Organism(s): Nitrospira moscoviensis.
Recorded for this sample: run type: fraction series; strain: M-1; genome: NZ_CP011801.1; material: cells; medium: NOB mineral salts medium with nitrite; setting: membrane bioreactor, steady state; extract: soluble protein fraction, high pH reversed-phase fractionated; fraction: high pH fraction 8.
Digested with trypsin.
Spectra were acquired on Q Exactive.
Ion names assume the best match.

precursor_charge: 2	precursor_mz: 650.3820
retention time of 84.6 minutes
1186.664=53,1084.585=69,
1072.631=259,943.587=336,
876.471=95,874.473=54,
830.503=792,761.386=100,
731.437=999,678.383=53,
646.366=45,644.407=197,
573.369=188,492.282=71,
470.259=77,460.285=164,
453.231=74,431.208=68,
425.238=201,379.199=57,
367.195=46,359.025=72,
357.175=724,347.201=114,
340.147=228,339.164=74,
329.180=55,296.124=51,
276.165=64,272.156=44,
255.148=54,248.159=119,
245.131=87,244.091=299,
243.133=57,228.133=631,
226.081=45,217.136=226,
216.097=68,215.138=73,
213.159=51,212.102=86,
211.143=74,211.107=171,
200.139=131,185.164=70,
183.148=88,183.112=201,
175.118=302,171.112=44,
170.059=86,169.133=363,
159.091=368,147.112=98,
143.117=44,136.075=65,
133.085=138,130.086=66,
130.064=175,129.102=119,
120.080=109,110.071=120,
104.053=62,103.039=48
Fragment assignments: 175.118 = y1 | 185.164 = int LV-CO | 200.139 = a2 | 211.107 = b2-NH3 | 213.159 = int LV | 215.138 = int EL-CO | 216.097 = int NE-CO | 226.081 = int NE-H2O | 228.133 = b2 | 243.133 = int EL | 244.091 = int NE | 276.165 = y2 | 329.180 = a3 | 339.164 = b3-H2O | 340.147 = b3-NH3 | 347.201 = y3 | 357.175 = b3 | 453.231 = b4-NH3 | 460.285 = y4 | 470.259 = b4 | 573.369 = y5 | 644.407 = y6 | 731.437 = y7 | 830.503 = y8 | 943.587 = y9 | 1072.631 = y10 | 1186.664 = y11
Peptide: LNELVSAILATR
Est. probability: 0.99
Competing matches: nothing close
Modified residues: none
Calculated monoisotopic mass: 1298.7558 Da
Precursor error: -4.9 ppm
Bond coverage: 11 of 11
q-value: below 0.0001
Protein match: histidine kinase (NITMOv2_0714, A0A0K2G890)
Measured neutral mass: 1298.749 Da